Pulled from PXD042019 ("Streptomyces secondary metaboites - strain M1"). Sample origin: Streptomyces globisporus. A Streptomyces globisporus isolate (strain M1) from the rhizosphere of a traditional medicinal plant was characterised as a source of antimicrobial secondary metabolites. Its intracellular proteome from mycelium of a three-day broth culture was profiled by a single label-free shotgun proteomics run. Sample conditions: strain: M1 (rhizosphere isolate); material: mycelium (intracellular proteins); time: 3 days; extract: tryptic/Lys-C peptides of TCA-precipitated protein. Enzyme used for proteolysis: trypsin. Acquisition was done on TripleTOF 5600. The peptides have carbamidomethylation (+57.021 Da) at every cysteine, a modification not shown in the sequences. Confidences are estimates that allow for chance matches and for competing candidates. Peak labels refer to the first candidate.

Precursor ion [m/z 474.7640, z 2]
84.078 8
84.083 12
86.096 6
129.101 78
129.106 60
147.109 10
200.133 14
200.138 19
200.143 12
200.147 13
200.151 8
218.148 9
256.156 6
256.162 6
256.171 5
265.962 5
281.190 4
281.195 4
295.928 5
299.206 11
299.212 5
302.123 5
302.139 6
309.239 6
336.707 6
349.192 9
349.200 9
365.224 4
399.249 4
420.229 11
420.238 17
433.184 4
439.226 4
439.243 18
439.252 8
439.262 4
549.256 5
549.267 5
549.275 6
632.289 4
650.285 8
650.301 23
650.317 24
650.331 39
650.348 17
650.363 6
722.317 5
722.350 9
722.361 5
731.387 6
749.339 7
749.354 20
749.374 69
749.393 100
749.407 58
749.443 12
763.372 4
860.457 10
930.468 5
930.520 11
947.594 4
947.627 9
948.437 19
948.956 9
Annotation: y2 at 218.148; y3 at 349.192; y4 at 420.229; y5 at 549.267; y6 at 650.317; y7 at 749.393; y8^2 at 439.243; b2 at 200.138; b3 at 299.206; b7 at 731.387; y1-H2O at 129.101; y8-NH3 at 860.457; b3-H2O at 281.195
Peptide matches:
- AKVTEAMAK [very strong, 99%]
Modified residues: none
Molecular formula: C40H73N11O13S
Theoretical neutral mass: 947.5110 Da
Precursor error: +2.6 ppm
Backbone bonds with an ion: 7 of 8
Precursor neutral mass: 947.513 Da
Stretches of unproven order: A8-K9